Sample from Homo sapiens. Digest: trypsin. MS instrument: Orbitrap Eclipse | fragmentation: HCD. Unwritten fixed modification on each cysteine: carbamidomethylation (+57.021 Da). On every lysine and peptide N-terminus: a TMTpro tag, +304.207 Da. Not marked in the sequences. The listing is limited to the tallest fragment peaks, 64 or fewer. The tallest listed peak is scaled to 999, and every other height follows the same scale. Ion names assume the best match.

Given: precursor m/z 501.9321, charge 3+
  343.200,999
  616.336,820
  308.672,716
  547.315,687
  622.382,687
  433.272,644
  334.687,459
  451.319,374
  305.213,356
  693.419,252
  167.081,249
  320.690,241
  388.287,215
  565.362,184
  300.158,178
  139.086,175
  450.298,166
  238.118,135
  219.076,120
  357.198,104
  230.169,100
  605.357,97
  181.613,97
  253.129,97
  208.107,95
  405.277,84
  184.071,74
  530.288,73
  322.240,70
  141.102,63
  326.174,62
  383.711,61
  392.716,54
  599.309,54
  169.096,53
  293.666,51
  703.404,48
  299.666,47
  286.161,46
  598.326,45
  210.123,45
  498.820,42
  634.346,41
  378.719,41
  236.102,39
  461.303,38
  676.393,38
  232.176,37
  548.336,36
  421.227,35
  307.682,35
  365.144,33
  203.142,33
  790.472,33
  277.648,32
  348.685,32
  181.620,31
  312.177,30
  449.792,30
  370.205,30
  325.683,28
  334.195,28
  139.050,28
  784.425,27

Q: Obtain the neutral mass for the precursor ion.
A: (m/z − 1.00728) × 3 = 1502.774 Da.

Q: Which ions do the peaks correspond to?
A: 141.102 (internal PA-CO), 169.096 (internal PA), 305.213 (cleaved tag), 405.277 (a1), 433.272 (b1), 451.319 (y1), 530.288 (b2-NH3), 547.315 (b2), 548.336 (y2-NH3), 565.362 (y2), 605.357 (y3-NH3), 616.336 (b3-H3PO4), 622.382 (y3), 676.393 (y4-NH3), 693.419 (y4), 784.425 (b5-H3PO4), 790.472 (y5)

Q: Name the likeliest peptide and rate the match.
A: {"QNS(+79.97)PAGNK": "high"}

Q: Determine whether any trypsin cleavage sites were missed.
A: No, none.